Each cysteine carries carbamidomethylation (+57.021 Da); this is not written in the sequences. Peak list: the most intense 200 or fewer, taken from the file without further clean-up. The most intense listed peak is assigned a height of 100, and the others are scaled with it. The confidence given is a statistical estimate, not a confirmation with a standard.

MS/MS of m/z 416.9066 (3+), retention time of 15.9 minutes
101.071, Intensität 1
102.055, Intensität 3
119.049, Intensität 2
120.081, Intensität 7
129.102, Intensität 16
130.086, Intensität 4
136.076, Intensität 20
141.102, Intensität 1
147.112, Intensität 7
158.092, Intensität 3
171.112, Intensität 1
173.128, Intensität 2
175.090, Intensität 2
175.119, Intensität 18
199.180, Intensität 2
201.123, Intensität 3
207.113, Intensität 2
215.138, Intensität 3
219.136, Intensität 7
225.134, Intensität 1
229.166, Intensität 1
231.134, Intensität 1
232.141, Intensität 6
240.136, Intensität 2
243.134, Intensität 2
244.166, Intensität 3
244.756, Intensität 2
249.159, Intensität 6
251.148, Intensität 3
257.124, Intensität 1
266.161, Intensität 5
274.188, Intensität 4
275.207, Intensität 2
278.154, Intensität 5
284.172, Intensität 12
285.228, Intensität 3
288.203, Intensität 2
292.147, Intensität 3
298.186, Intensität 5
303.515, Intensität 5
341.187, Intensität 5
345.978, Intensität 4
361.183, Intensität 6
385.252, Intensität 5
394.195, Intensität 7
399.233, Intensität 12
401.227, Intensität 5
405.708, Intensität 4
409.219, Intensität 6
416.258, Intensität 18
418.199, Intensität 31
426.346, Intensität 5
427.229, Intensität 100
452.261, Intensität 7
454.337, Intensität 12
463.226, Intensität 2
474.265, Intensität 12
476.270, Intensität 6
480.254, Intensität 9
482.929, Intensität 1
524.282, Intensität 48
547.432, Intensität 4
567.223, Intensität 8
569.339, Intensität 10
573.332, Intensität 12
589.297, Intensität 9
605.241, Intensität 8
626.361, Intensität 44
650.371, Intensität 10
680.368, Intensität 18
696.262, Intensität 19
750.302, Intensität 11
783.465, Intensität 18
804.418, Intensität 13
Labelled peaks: 147.112 [y1]; 284.172 [y2]; 569.339 [y5]; 626.361 [y6]; 476.270 [y9++]; 298.186 [b2]; 427.229 [b3]; 524.282 [b4]; 680.368 [b6]; 129.102 [y1-H2O]; 130.086 [y1-NH3]; 266.161 [y2-H2O]; 409.219 [b3-H2O]; 474.265 [b9-H2O++]; 399.233 [a3]; 215.138 [int. TL]; 243.134 [int. LE]; 251.148 [int. LH]; 102.055 [immonium E]
Peptide: (+27.99)-RLEPVGATLHK - 0.85
Explained intensity: 47% | Bonds covered: 7 of 10 | Protein match: Reticulon-like protein (CHLRE_16g689087v5, A8JAH1) | Position in protein: 316-326 | Organism: Chlamydomonas reinhardtii | Neutral mass: 1247.698 Da

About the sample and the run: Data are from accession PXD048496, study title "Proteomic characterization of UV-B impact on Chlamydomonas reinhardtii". Species sampled: Chlamydomonas reinhardtii. Sample details: material: cells, membrane-enriched pellet; treatment: UV-B; time: 16 h; medium: High Salt Medium. The proteins were cleaved with trypsin. The instrument used was Q Exactive HF.